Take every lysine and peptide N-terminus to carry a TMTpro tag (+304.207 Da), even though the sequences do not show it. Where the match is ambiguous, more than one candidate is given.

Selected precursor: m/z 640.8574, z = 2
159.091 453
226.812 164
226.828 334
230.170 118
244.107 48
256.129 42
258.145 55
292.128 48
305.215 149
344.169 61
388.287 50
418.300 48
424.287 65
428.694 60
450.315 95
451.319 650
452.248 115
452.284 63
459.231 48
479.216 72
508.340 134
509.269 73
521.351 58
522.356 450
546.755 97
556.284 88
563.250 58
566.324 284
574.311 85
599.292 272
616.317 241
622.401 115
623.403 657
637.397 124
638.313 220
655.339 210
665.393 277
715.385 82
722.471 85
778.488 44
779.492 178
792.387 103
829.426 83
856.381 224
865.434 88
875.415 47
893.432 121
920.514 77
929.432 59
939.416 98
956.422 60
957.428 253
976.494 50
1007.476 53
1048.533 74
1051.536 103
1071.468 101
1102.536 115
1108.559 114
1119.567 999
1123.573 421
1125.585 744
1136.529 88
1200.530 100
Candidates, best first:
  FNVPGTWR (secure)
Modified residues: only the fixed ones
Elemental formula: C54[13C]7H90N14[15N]2O14
Precursor error: +0.4 ppm
Matched intensity: 21%
Backbone bonds with an ion: 4 of 7
Observed mass: 1279.700 Da
Annotation:
- Imm-W, 159.091
- tag ion, 305.215
- y2-NH3, 344.169
- a1, 424.287
- b1, 452.284
- b2, 566.324
- y5-NH3, 599.292
- y5, 616.317
- a3, 637.397
- b3, 665.393
- y6, 715.385
- y7, 829.426
- b6, 920.514

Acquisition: The peptides come from proteins digested with trypsin. Data acquired on Orbitrap Fusion Lumos.